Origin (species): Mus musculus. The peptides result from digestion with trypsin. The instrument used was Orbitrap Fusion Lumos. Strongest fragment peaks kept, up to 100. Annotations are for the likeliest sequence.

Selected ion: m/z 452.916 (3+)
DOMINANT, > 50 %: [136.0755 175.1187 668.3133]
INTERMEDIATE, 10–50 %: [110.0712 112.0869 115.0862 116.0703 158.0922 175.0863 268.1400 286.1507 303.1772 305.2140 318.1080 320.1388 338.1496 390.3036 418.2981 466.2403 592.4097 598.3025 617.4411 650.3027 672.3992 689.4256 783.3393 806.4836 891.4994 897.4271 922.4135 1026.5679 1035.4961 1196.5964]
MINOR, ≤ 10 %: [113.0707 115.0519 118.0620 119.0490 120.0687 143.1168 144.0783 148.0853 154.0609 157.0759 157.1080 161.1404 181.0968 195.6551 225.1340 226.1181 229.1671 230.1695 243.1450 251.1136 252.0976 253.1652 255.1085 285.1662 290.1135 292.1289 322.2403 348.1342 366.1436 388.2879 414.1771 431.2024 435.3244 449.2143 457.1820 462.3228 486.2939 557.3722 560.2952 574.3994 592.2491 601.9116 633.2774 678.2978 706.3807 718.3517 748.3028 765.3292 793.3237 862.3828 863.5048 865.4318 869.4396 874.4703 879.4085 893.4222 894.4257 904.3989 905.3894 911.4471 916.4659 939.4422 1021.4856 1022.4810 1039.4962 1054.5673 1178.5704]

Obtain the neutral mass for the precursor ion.
It comes to 1355.726 Da, via (m/z − 1.00728) × 3.

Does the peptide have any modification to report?
Yes. Modification(s): a TMTpro tag on the N-terminus and oxidation on W4.

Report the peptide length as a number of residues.
The peptide is 7 residues long.

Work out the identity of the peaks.
175.1187 -> y1, 303.1772 -> y2, 466.2403 -> y3, 668.3133 -> y4, 783.3393 -> y5, 939.4422 -> y6, 418.2981 -> b1, 574.3994 -> b2, 689.4256 -> b3, 891.4994 -> b4, 1054.5673 -> b5, 157.1080 -> y1-H2O, 158.0922 -> y1-NH3, 285.1662 -> y2-H2O, 286.1507 -> y2-NH3, 449.2143 -> y3-NH3, 650.3027 -> y4-H2O, 765.3292 -> y5-H2O, 922.4135 -> y6-NH3, 557.3722 -> b2-NH3, 672.3992 -> b3-NH3, 874.4703 -> b4-NH3, 390.3036 -> a1, 863.5048 -> a4, 1026.5679 -> a5, 290.1135 -> internal DW(ox)-CO, 292.1289 -> internal YQ, 318.1080 -> internal DW(ox), 338.1496 -> internal W(ox)Y-CO, 366.1436 -> internal W(ox)Y, 112.0869 -> immonium R-NH3, 136.0755 -> immonium Y, 305.2140 -> intact tag

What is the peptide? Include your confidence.
(tmtpro)-IRDW(ox)YQR 90%

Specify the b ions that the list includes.
b1, b2, b3, b4 and b5.

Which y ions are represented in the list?
y1, y2, y3, y4, y5 and y6.